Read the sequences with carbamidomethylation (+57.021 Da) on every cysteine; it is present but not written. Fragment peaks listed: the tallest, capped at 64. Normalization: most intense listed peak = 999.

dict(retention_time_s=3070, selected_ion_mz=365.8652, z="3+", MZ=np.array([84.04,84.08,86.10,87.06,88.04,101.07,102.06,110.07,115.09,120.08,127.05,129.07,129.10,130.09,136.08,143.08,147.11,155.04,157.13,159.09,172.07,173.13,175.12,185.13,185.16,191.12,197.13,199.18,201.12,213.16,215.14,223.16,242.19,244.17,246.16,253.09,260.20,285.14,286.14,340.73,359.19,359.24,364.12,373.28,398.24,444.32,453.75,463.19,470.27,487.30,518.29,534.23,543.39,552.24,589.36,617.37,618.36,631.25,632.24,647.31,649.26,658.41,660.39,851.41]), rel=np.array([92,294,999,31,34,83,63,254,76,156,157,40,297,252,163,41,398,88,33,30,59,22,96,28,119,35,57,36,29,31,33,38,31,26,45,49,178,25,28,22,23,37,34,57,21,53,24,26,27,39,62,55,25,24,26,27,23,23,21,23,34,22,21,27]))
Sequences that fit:
  GNEDHVAIIK, high
Modifications: none
Theoretical neutral mass: 1094.5720 Da
Share of listed intensity explained: 64%
Backbone bonds with an ion: 8 of 9
Precursor neutral mass: 1094.574 Da
Stretches of unproven order: G1-N2
Fragment assignments: y1 147.11 | y2 260.20 | y3 373.28 | y4 444.32 | y5 543.39 | y6++ 340.73 | y7++ 398.24 | b2 172.07 | y1-H2O 129.10 | y1-NH3 130.09 | y2-H2O 242.19 | y8-H2O++ 453.75 | b2-NH3 155.04 | AI-CO internal 157.13 | AI internal 185.13 | DH internal 253.09 | E-H2O immonium 84.04 | K-NH3 immonium 84.08 | L/I immonium 86.10 | N immonium 87.06 | D immonium 88.04 | E immonium 102.06 | H immonium 110.07

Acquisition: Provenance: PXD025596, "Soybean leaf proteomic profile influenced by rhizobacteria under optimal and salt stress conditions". Sample source (organism): Glycine max. Recorded for this sample: material: leaf; setting: growth chamber, vermiculite; time: 28 days after planting. The peptides come from proteins digested with trypsin. Instrument for these spectra: Q Exactive HF.